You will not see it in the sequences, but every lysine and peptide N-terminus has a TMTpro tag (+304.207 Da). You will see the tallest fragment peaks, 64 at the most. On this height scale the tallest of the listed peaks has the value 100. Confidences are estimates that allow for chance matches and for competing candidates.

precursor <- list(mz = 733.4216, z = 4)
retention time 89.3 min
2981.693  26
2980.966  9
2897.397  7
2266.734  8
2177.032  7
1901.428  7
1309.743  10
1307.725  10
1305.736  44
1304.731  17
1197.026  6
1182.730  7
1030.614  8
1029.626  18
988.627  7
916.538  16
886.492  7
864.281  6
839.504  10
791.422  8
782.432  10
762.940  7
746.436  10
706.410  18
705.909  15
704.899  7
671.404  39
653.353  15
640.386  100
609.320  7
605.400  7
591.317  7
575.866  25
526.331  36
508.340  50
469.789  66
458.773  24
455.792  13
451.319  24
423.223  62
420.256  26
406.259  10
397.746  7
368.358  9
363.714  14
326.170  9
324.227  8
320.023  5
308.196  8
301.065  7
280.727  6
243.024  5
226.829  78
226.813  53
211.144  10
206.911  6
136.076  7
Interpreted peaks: 451.319 [y1 +K], 508.340 [y2 +G], 671.404 [y3 +Y], 886.492 [y5 +SQ], 363.714 [b4++], 839.504 [b5 +L], 420.256 [b5++], 469.789 [b6++ +V], 526.331 [b7++ +I], 575.866 [b8++ +V], 640.386 [b9++ +E], 705.909 [b10++ +M], 782.432 [y4-NH3], 211.144 [int LP], 308.196 [int LPP], 326.170 [int PID], 423.223 [int PPID], 609.320 [int PPIDVS], 136.076 [Y immonium], 706.410 [b10++ M+1]
Candidate: LHNGLVIVEMLPPIDVSQYGK - 0.99
Mods: only the fixed ones | Molecular formula: C122[13C]14H222N28[15N]4O36S | Calculated monoisotopic mass: 2929.6596 Da | Mass error: -0.8 ppm | Intensity explained: 52% | Precursor neutral mass: 2929.657 Da | Residues the ladder does not order: L1-G4, L11-V16, S17-Q18

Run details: The proteins underwent trypsin digestion. Spectrometer: Orbitrap Fusion Lumos.